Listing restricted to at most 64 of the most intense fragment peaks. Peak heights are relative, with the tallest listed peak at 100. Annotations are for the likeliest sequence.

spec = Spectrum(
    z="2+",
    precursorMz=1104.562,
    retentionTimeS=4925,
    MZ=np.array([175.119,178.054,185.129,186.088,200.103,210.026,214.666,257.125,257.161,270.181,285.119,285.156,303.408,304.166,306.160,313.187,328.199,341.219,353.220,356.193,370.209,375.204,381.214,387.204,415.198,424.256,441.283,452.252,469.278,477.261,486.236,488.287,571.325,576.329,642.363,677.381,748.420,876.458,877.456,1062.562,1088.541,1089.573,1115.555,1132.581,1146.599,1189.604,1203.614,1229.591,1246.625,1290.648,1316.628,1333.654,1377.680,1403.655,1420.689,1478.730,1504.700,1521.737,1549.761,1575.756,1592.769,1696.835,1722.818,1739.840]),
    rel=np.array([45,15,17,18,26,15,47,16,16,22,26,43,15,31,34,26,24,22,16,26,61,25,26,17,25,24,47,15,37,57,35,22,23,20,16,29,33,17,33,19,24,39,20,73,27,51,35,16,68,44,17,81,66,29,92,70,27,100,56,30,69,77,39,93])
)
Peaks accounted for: 175.119 is y1, 185.129 is b2, 186.088 is internal-QG, 200.103 is internal-AQ, 257.125 is internal-AQG, 285.156 is internal-QGV, 304.166 is internal-GVF, 306.160 is y2, 313.187 is b3, 356.193 is internal-AQGV, 370.209 is b4, 375.204 is internal-GVFA, 441.283 is a5, 452.252 is b5-NH3, 469.278 is b5, 477.261 is y3, 576.329 is y4, 677.381 is y5, 748.420 is y6, 877.456 is y7, 1115.555 is y10-NH3, 1132.581 is y10, 1189.604 is y11, 1229.591 is y12-NH3, 1246.625 is y12, 1316.628 is y13-NH3, 1333.654 is y13, 1403.655 is y14-NH3, 1420.689 is y14, 1504.700 is y15-NH3, 1521.737 is y15, 1575.756 is y16-NH3, 1592.769 is y16, 1722.818 is y17-NH3, 1739.840 is y17
Peptide call: LAQGVFATSSGGPGTEATVK[+43.0058]MR (prob. 0.90)
Modifications: carbamylation on K20
Theoretical neutral mass: 2207.1005 Da
Cleavages seen: 18 of 21
Protein: Putative Vitamin B12 transporter BtuB (NITINOP_2550, A0A0S4L0I7)
Protein positions: 85-106
Protein's organism: Candidatus Nitrospira
Observed mass: 2207.109 Da
Stretches of unproven order: L1-A2, P13-T15

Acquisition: The sample comes from Candidatus Nitrospira inopinata. Peptides were generated by digestion with trypsin. Spectra were recorded on Q Exactive HF using HCD fragmentation.